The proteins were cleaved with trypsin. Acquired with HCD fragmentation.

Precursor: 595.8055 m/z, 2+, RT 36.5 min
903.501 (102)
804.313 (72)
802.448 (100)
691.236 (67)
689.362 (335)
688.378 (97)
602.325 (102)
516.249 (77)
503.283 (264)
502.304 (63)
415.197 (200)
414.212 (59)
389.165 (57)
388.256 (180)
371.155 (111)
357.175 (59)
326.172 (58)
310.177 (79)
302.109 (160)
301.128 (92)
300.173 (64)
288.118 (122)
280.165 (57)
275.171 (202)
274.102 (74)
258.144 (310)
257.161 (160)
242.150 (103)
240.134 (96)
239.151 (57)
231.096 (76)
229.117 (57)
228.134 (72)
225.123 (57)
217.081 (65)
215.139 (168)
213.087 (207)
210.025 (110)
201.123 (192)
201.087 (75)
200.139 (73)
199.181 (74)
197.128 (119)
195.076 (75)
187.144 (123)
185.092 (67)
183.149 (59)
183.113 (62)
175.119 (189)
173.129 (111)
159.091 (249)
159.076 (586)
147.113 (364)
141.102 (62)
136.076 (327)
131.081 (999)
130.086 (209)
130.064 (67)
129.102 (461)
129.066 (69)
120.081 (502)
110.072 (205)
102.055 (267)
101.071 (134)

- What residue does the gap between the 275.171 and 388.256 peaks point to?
  The gap comes to 113.085. The residue that fits is leucine or isoleucine (L/I), residue mass 113.084.

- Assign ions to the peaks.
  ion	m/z
a2	131.081
b2	159.076
y1-H2O	129.102
y1	147.113
y5	689.362
y2-NH3	258.144
E immonium	102.055
y4	503.283
W immonium	159.091
y1-NH3	130.086
internal ET-H2O	213.087
y2	275.171
internal LWN(+0.98)	415.197
internal N(+0.98)I-CO	201.123
y3	388.256
internal TL	215.139
y2-H2O	257.161
Q immonium	101.071
internal TL-CO	187.144
b3	288.118
internal TL-H2O	197.128
b4-H2O	371.155
internal IQ	242.150
y7	903.501
y6	802.448
internal TLWN(+0.98)	516.249
internal ET	231.096
internal AE	201.087
internal LW	300.173
internal N(+0.98)IQ	357.175
internal N(+0.98)I	229.117
b4	389.165

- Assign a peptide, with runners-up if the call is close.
  SAETLWN(+0.98)IQK
Posterior probability: 99%

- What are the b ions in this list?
  b2, b3 and b4.

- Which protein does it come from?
  L-lactate dehydrogenase C chain (LDHC, P07864), residues 319 to 328.